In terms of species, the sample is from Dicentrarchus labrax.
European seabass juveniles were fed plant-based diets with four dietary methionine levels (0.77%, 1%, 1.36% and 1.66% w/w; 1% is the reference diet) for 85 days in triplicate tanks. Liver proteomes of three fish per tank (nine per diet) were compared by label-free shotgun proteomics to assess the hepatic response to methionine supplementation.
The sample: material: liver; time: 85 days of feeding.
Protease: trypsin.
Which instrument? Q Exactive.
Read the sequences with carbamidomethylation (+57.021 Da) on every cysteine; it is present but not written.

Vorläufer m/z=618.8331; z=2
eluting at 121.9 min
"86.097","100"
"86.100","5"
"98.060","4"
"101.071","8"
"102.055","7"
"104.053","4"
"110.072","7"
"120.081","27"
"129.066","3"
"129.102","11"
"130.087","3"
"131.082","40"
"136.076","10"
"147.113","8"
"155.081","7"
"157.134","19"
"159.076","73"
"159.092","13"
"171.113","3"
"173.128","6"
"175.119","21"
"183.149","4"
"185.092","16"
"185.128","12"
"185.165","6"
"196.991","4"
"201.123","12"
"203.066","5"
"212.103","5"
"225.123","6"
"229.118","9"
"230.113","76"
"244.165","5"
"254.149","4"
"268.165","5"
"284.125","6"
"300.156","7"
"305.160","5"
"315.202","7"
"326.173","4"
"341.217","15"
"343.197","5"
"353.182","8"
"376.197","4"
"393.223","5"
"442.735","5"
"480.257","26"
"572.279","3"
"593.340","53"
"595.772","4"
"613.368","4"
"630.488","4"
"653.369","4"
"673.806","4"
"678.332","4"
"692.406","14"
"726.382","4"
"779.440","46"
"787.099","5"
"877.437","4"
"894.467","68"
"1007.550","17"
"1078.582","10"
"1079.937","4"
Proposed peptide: SAALDSVLSAFR
Estimated probability: 0.99
Lower-ranked matches: -
Precursor mass error: +0.5 ppm
Matched intensity: 75%
From protein: Probable D-lactate dehydrogenase, mitochondrial (ldhd, A0A8C4EH09)
Assigned peaks:
"86.097","100" = imm. L/I
"86.100","5" = ?
"98.060","4" = ?
"101.071","8" = ?
"102.055","7" = ?
"104.053","4" = ?
"110.072","7" = ?
"120.081","27" = imm. F
"129.066","3" = ?
"129.102","11" = ?
"130.087","3" = ?
"131.082","40" = a2
"136.076","10" = ?
"147.113","8" = ?
"155.081","7" = ?
"157.134","19" = int(AL-CO)
"159.076","73" = b2
"159.092","13" = ?
"171.113","3" = ?
"173.128","6" = int(LS-CO)
"175.119","21" = y1
"183.149","4" = ?
"185.092","16" = ?
"185.128","12" = int(AL)
"185.165","6" = ?
"196.991","4" = ?
"201.123","12" = int(LS)
"203.066","5" = int(DS)
"212.103","5" = b3-H2O
"225.123","6" = ?
"229.118","9" = int(LD)
"230.113","76" = b3
"244.165","5" = ?
"254.149","4" = ?
"268.165","5" = ?
"284.125","6" = ?
"300.156","7" = int(ALD)
"305.160","5" = y2-NH3
"315.202","7" = a4
"326.173","4" = ?
"341.217","15" = ?
"343.197","5" = b4
"353.182","8" = ?
"376.197","4" = y3-NH3
"393.223","5" = y3
"442.735","5" = ?
"480.257","26" = y4
"572.279","3" = ?
"593.340","53" = y5
"595.772","4" = ?
"613.368","4" = ?
"630.488","4" = ?
"653.369","4" = ?
"673.806","4" = ?
"678.332","4" = ?
"692.406","14" = y6
"726.382","4" = ?
"779.440","46" = y7
"787.099","5" = ?
"877.437","4" = y8-NH3
"894.467","68" = y8
"1007.550","17" = y9
"1078.582","10" = y10
"1079.937","4" = ?